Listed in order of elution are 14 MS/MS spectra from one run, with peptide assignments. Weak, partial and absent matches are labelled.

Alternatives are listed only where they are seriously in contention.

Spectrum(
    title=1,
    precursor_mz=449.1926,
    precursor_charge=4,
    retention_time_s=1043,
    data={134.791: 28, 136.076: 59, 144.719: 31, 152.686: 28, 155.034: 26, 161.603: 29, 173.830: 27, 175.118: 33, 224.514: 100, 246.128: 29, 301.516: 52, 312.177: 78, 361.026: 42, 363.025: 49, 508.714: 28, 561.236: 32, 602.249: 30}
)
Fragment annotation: 136.076: Imm-Y, 175.118: y1, 312.177: y2, 508.714: y8-NH3++, 561.236: b4
Candidate sequences:
1) M(ox)RQEAEQYADEDHR - 0.60
2) anything else - 0.40

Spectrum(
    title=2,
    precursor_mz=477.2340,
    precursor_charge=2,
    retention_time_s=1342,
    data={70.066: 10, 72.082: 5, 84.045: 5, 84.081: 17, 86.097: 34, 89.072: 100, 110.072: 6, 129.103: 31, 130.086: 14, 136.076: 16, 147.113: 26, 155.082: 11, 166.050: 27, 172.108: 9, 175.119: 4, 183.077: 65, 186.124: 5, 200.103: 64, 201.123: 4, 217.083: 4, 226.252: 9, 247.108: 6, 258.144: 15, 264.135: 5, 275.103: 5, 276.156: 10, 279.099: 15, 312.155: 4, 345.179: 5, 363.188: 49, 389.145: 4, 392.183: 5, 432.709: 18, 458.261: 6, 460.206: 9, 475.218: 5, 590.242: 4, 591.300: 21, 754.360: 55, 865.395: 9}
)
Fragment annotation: 84.045: Imm-E-H2O, 84.081: Imm-K-NH3, 86.097: Imm-L/I, 129.103: y1-H2O, 130.086: y1-NH3, 136.076: Imm-Y, 147.113: y1, 172.108: a2, 183.077: b2-NH3, 200.103: b2, 201.123: int(IS), 217.083: int(SE), 258.144: y2-H2O, 276.156: y2, 279.099: int(YD), 345.179: y3-H2O, 363.188: y3, 392.183: int(YDI), 432.709: y7-H2O++, 458.261: y4-H2O, 591.300: y5, 754.360: y6, 865.395: y7-NH3
Candidate sequences:
1) AQYDISEK - 0.99
Matched intensity: 69%
Protein's organism: Streptomyces peucetius

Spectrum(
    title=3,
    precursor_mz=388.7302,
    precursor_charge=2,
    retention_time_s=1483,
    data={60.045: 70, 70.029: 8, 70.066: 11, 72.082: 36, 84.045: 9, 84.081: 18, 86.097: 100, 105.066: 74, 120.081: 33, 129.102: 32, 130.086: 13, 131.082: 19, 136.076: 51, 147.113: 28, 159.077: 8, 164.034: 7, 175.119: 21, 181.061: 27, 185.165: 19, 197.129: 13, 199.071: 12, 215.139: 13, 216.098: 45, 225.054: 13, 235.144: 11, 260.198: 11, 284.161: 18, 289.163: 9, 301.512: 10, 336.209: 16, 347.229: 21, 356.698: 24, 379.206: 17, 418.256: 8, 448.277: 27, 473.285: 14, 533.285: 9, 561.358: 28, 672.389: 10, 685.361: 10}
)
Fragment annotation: 60.045: a1, 84.045: Imm-Q-NH3, 84.081: Imm-K-NH3, 86.097: Imm-L/I, 129.102: y1-H2O, 130.086: y1-NH3, 147.113: y1, 197.129: int(LT-H2O), 199.071: b2-NH3, 215.139: int(LT), 216.098: b2, 260.198: y2, 336.209: y6-H2O++, 347.229: y3, 448.277: y4, 561.358: y5, 672.389: y6-NH3
Candidate sequences:
1) SQLTSLK - 0.99
Matched intensity: 50%

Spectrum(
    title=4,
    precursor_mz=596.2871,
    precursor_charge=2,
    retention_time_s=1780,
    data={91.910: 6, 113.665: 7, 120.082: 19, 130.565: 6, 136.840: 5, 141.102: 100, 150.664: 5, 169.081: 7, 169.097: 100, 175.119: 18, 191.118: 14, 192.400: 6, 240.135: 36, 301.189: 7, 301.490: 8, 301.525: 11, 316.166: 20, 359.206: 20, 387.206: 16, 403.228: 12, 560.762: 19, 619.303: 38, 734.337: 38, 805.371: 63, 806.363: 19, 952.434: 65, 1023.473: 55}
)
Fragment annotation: 120.082: Imm-F, 141.102: a2, 169.097: b2, 175.119: y1, 240.135: b3, 316.166: int(PAF), 359.206: a4, 387.206: b4, 403.228: y3, 560.762: y10++, 619.303: y5, 734.337: y6, 805.371: y7, 952.434: y8, 1023.473: y9
Candidate sequences:
1) APAFADSEVER - 0.99
Matched intensity: 86%

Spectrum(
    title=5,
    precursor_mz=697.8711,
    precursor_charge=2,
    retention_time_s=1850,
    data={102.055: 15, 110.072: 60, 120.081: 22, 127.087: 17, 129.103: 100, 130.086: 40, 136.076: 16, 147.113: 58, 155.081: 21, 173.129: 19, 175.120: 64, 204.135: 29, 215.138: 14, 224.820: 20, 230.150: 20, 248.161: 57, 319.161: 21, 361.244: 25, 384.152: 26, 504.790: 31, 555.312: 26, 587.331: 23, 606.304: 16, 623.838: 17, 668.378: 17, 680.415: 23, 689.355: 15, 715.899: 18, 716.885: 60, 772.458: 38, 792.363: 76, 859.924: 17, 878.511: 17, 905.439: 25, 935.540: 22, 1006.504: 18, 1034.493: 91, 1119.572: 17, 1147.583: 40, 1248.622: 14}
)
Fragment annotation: 102.055: Imm-E, 120.081: Imm-F, 129.103: y1-H2O, 130.086: y1-NH3, 147.113: y1, 230.150: y2-H2O, 248.161: y2, 361.244: y3, 689.355: precursor-NH3++, 792.363: b7, 905.439: b8, 1034.493: b9, 1147.583: b10, 1248.622: b11
Candidate sequences:
1) RFQGSTDIELTK - 0.90
Matched intensity: 47%

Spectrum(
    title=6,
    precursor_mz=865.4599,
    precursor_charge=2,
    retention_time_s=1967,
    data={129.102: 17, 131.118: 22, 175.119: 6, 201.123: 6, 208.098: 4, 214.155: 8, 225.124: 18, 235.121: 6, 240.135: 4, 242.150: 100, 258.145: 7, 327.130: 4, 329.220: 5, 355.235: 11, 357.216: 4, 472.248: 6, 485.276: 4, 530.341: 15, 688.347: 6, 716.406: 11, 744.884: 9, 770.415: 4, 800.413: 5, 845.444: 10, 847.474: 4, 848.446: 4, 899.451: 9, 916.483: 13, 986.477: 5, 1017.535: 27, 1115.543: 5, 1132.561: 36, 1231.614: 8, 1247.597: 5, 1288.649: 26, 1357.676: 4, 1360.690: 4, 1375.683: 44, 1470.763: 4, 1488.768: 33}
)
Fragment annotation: 129.102: y1-H2O, 201.123: int(IS), 214.155: a2, 225.124: b2-NH3, 242.150: b2, 258.145: y2-NH3, 355.235: b3, 357.216: y3-NH3, 530.341: y4, 688.347: y13++, 716.406: y6, 744.884: y14++, 845.444: y7, 899.451: y8-NH3, 916.483: y8, 1017.535: y9, 1115.543: y10-NH3, 1132.561: y10, 1288.649: y12, 1357.676: y13-H2O, 1375.683: y13, 1470.763: y14-H2O, 1488.768: y14
Candidate sequences:
1) IQISGVDTAEADRVQK - 0.99
Matched intensity: 81%
Protein's organism: Streptomyces peucetius

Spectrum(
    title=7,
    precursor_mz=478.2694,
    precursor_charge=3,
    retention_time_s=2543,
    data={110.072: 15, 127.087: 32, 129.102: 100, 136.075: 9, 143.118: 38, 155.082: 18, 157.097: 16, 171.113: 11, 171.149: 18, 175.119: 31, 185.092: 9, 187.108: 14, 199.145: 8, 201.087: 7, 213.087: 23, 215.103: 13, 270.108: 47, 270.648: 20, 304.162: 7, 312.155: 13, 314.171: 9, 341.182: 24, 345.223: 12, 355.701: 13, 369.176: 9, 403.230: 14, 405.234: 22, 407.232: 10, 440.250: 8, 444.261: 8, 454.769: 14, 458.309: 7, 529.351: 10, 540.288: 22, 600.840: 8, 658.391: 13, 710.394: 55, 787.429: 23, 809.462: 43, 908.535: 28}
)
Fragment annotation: 110.072: Imm-H, 127.087: int(GP-CO), 129.102: a2, 143.118: int(GL-CO), 155.082: int(GP), 157.097: b2, 171.113: int(GL), 171.149: int(VV-CO), 175.119: y1, 185.092: int(PD-CO), 187.108: int(DV-CO), 199.145: int(VV), 213.087: int(PD), 215.103: int(DV), 270.108: int(GPD), 270.648: y4++, 304.162: y2, 312.155: int(PDV), 314.171: int(DVV), 355.701: y6++, 369.176: int(VGPD), 403.230: y3, 405.234: y7++, 407.232: y11+++, 454.769: y8++, 540.288: y4, 710.394: y6, 809.462: y7, 908.535: y8
Candidate sequences:
1) GVGPDVVVGLHVER - 0.99
Matched intensity: 84%

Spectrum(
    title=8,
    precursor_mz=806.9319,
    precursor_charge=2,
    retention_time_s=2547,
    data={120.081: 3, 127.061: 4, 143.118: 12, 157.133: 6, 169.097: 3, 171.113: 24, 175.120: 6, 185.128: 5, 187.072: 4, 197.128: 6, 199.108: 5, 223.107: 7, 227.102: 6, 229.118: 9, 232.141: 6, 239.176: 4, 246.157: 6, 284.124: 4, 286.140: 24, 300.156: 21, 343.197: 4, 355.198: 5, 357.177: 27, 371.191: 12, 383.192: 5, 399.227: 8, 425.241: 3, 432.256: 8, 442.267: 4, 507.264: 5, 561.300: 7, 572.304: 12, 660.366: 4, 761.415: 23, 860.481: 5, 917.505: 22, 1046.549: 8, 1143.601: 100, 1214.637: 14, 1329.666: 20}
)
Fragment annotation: 143.118: a2, 157.133: int(AI-CO), 169.097: int(AP), 171.113: b2, 175.120: y1, 185.128: int(AI), 187.072: int(DA), 199.108: int(PE-CO), 227.102: int(PE), 229.118: int(ID), 232.141: y2, 284.124: int(DAP), 286.140: int(EGV), 300.156: int(AID), 371.191: int(AIDA), 383.192: int(PEGV), 399.227: b4, 432.256: y4, 561.300: y5, 572.304: y11++, 660.366: y6, 761.415: y7, 860.481: y8, 917.505: y9, 1046.549: y10, 1143.601: y11, 1214.637: y12, 1329.666: y13
Candidate sequences:
1) VAIDAPEGVTVETVGR - 0.99
Matched intensity: 83%

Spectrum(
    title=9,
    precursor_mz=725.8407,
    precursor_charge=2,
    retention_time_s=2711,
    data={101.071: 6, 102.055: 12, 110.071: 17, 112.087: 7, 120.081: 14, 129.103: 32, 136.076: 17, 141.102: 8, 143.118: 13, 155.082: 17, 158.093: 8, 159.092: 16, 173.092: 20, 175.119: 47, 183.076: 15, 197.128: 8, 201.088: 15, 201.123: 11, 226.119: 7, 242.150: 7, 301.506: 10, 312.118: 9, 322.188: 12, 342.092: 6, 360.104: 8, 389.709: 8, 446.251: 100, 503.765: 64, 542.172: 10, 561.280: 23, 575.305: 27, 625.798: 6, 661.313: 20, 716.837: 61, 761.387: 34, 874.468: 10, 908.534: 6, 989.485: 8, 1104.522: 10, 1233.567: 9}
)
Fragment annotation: 102.055: a1, 112.087: Imm-R-NH3, 120.081: Imm-F, 158.093: y1-NH3, 159.092: Imm-W, 173.092: a2, 175.119: y1, 183.076: b2-H2O, 201.088: b2, 312.118: b3-H2O, 322.188: y2, 342.092: int(EDD-H2O), 360.104: int(EDD), 389.709: y5++, 446.251: y6++, 503.765: y7++, 542.172: b5-H2O, 561.280: y8++, 575.305: y4-NH3, 625.798: y9++, 661.313: y10++, 716.837: precursor-H2O++, 761.387: y5-NH3, 874.468: y6-NH3, 989.485: y7-NH3, 1104.522: y8-NH3, 1233.567: y9-NH3
Candidate sequences:
1) EAEDDLWNRFR - 0.99
Matched intensity: 78%
Protein's organism: Streptomyces peucetius

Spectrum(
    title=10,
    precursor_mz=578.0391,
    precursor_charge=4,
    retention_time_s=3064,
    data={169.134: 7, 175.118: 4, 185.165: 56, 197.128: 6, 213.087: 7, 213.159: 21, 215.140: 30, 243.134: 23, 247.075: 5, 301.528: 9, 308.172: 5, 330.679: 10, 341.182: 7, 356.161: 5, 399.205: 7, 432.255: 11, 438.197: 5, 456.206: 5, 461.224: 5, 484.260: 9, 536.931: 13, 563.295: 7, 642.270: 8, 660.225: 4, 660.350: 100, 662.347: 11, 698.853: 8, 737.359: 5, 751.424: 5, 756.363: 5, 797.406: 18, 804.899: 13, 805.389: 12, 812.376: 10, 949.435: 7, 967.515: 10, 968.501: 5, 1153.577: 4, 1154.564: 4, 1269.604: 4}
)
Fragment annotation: 175.118: y1, 185.165: a2, 213.087: int(DP), 213.159: b2, 215.140: int(LE-CO), 243.134: int(LE), 247.075: int(MD), 308.172: int(GLH), 330.679: y6++, 341.182: int(PDK), 399.205: y7++, 432.255: y4, 456.206: int(DPDK), 484.260: y9++, 536.931: y15+++, 563.295: y5, 642.270: int(PDKDAD), 660.350: y6, 698.853: y13++, 737.359: y20+++, 756.363: y14++, 797.406: y7, 804.899: y15++, 967.515: y9, 1153.577: y11
Candidate sequences:
1) VLELMDPDKDADGLHPMSLGR - 0.99
Matched intensity: 80%
Protein's organism: Streptomyces peucetius

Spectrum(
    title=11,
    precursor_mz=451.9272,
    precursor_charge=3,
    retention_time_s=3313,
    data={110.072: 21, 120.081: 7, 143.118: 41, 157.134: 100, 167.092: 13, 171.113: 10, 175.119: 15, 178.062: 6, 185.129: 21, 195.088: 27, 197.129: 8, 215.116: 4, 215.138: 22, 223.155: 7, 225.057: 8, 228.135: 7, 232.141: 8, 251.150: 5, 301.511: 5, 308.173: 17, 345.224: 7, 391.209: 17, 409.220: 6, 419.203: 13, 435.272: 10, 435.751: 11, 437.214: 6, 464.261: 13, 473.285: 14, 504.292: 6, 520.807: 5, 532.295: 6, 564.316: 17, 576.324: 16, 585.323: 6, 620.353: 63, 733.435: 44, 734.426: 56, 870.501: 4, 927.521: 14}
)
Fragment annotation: 110.072: Imm-H, 120.081: Imm-F, 143.118: int(IG-CO), 157.134: a2, 167.092: int(GH-CO), 171.113: int(IG), 175.119: y1, 185.129: b2, 195.088: int(GH), 215.116: y2-NH3, 223.155: int(HI-CO), 232.141: y2, 251.150: int(HI), 308.173: int(IGH), 345.224: y3, 435.751: y7++, 437.214: int(EIGH), 464.261: y8++, 473.285: y4, 520.807: y9++, 576.324: y10-H2O++, 585.323: y10++, 620.353: y5, 733.435: y6, 734.426: b7, 870.501: y7, 927.521: y8
Candidate sequences:
1) AIEIGHIFQLGR - 0.99
Matched intensity: 81%
Protein's organism: Streptomyces peucetius

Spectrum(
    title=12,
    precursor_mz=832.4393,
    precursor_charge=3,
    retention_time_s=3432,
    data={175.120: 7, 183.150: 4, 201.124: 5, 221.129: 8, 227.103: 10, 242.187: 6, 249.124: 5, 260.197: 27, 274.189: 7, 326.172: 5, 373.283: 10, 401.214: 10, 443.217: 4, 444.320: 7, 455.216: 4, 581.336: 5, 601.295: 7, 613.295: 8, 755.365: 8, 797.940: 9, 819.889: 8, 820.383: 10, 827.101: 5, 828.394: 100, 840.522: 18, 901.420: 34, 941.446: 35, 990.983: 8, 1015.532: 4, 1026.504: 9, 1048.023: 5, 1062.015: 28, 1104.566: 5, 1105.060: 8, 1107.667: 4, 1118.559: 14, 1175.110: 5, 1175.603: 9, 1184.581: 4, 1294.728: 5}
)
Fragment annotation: 227.103: int(PE), 242.187: y2-H2O, 260.197: y2, 326.172: int(LDP), 373.283: y3, 444.320: y4, 455.216: int(PELD), 581.336: int(PEVAAL), 601.295: b10++, 797.940: y15++, 819.889: b14-NH3++, 828.394: b14++, 840.522: y8, 901.420: b7, 941.446: b16++, 990.983: b17++, 1026.504: b18++, 1062.015: b19++, 1118.559: b20++, 1175.110: b21++, 1175.603: b21++ isotope, 1294.728: y12
Candidate sequences:
1) RGFYVYDSGRPELDPEVAALLK - 0.90
Matched intensity: 77%

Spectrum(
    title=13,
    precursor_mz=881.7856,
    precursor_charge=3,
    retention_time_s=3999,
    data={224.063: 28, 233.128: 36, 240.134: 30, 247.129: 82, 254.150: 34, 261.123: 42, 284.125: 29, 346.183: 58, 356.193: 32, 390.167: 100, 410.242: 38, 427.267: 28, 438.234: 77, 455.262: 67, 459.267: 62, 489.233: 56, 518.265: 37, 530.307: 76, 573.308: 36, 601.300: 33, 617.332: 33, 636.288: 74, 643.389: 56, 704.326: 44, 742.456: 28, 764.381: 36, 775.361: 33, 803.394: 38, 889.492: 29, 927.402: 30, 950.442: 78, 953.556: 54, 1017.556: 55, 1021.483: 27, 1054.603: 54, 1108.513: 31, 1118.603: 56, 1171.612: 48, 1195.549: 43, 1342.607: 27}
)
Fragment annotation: 284.125: int(PDA), 346.183: y3, 356.193: int(ALGN), 459.267: y4, 530.307: y5, 643.389: y6, 742.456: y7, 889.492: y8, 927.402: b9, 953.556: y10-CH4SO, 1017.556: y10, 1054.603: y11-CH4SO, 1118.603: y11
Candidate sequences:
1) ASEENPDAIVDVATLTGAM(ox)VLALGNR - 0.90
Matched intensity: 33%

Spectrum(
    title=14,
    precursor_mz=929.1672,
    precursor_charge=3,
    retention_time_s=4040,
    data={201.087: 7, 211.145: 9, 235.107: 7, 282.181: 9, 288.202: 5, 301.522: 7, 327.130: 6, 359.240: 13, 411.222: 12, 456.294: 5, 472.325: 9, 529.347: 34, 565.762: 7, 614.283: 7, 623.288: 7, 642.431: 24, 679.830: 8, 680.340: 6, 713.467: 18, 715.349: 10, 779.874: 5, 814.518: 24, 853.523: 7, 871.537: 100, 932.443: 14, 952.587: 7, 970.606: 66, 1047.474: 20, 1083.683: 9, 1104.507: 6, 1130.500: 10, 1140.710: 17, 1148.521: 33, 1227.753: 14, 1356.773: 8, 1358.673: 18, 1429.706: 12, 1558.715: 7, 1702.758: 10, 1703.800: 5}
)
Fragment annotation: 201.087: int(AE), 211.145: int(PL), 235.107: a2, 282.181: int(PLA), 288.202: y2, 359.240: y3, 411.222: int(PLAE), 472.325: y4, 529.347: y5, 565.762: b10-H2O++, 614.283: b11-H2O++, 623.288: b11++, 642.431: y6, 679.830: b12++, 713.467: y7, 715.349: b13++, 779.874: b14++, 814.518: y8, 853.523: y9-H2O, 871.537: y9, 932.443: b8, 952.587: y10-H2O, 970.606: y10, 1047.474: b9, 1083.683: y11, 1130.500: b10-H2O, 1140.710: y12, 1148.521: b10, 1227.753: y13, 1356.773: y14, 1358.673: b12, 1429.706: b13, 1558.715: b14
Candidate sequences:
1) DFGEDRVIDTPLAESGIVGTAIGLALR - 0.99
Matched intensity: 92%
Protein's organism: Streptomyces peucetius

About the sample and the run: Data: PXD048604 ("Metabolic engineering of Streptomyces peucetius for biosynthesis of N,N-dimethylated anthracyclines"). Organism: Streptomyces peucetius subsp. caesius. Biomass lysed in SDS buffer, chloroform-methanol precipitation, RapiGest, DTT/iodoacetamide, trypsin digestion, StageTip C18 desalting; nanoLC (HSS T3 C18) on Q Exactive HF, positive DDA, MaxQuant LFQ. The protein sample was treated with trypsin for digestion. Precursors were fragmented using HCD; instrument: Q Exactive HF.